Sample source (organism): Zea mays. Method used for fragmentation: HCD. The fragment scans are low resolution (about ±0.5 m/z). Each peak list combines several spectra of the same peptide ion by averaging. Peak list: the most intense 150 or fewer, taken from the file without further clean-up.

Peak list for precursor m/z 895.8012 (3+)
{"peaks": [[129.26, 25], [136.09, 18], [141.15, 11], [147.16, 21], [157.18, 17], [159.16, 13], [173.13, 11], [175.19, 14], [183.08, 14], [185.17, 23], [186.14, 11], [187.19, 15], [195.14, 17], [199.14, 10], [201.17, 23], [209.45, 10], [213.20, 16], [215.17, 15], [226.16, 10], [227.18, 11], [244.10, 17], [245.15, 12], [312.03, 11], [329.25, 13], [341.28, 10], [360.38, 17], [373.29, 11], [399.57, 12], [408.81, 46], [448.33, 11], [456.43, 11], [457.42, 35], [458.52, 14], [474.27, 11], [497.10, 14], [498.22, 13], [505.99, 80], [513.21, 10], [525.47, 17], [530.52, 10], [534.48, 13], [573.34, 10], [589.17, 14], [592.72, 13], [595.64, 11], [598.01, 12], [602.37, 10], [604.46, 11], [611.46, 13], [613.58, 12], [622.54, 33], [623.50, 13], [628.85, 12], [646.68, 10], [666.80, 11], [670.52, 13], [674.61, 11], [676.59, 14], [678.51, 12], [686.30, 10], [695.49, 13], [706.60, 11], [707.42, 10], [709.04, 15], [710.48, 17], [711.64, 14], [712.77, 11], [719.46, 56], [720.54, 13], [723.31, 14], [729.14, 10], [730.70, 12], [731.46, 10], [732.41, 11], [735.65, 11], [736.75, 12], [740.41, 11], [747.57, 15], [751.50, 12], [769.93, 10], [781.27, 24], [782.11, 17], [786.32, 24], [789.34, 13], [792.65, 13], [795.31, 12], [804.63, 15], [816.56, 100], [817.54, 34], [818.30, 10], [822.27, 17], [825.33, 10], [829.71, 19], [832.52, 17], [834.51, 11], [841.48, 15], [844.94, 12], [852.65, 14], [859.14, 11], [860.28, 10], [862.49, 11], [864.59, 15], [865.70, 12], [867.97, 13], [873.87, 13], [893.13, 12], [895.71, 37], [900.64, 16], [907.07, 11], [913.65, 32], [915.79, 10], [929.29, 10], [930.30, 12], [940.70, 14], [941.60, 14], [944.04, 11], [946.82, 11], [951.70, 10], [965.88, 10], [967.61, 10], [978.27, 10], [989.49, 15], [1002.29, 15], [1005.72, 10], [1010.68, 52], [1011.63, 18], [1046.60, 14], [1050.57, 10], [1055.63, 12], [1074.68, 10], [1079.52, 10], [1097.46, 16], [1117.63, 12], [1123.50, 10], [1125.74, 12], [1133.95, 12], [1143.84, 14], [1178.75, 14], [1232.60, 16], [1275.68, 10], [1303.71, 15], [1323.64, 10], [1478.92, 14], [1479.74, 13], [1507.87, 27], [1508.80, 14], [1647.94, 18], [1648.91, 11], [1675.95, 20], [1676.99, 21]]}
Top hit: RLLDIVAC[+57.0215]TTC[+57.0215]FGPAPPPPPPPSPK [near certain]
Theoretical neutral mass: 2684.3819 Da | Explained intensity: 31% | Bonds covered: 12 of 24
Fragment assignments:
m/z 147.16: y1+
m/z 408.81: y8++
m/z 457.42: y9++
m/z 505.99: y10++
m/z 525.47: y5+
m/z 604.46: y6-H2O+
m/z 611.46: b5+
m/z 622.54: y6+
m/z 623.50: y6+ 13C
m/z 710.48: b6+
m/z 719.46: y7+
m/z 720.54: y7+ 13C
m/z 816.56: y8+
m/z 817.54: y8+ 13C
m/z 913.65: y9+
m/z 941.60: b8+
m/z 1010.68: y10+
m/z 1011.63: y10+ 13C
m/z 1125.74: b10-H2O+
m/z 1178.75: y12+
m/z 1303.71: b11+
m/z 1507.87: b13+
m/z 1508.80: b13+ 13C
m/z 1675.95: b15+
m/z 1676.99: b15+ 13C